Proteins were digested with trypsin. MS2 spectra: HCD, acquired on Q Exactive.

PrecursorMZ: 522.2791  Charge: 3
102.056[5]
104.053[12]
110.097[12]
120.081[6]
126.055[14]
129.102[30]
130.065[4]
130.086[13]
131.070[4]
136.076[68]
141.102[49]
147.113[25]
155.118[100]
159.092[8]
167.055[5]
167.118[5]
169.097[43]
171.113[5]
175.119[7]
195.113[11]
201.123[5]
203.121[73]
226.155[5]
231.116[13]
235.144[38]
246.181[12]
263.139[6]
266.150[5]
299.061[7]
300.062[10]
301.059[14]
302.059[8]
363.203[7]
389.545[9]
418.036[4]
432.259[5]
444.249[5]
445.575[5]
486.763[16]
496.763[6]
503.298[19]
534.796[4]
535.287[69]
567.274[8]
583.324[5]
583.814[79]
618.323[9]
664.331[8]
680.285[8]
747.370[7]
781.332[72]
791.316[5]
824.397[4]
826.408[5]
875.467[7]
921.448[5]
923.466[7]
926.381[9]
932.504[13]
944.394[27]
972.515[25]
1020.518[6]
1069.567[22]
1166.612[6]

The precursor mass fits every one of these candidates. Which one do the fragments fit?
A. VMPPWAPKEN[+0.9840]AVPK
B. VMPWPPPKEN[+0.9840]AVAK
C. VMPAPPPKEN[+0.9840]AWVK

Answer: C (VMPAPPPKEN[+0.9840]AWVK).

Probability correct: 99%
Assignments:
ion	m/z
imm. E	102.056
imm. M	104.053
y1-H2O	129.102
y1-NH3	130.086
y1	147.113
imm. W	159.092
a2	203.121
b2	231.116
y2	246.181
PAP internal	266.150
PAPP internal	363.203
y3	432.259
y12^3+	445.575
y8^2+	486.763
y4	503.298
y9^2+	535.287
PPKEN[+0.9840] internal	567.274
y10^2+	583.814
y5	618.323
PPPKEN[+0.9840] internal	664.331
y6	747.370
y7	875.467
y8	972.515
y9	1069.567
y10	1166.612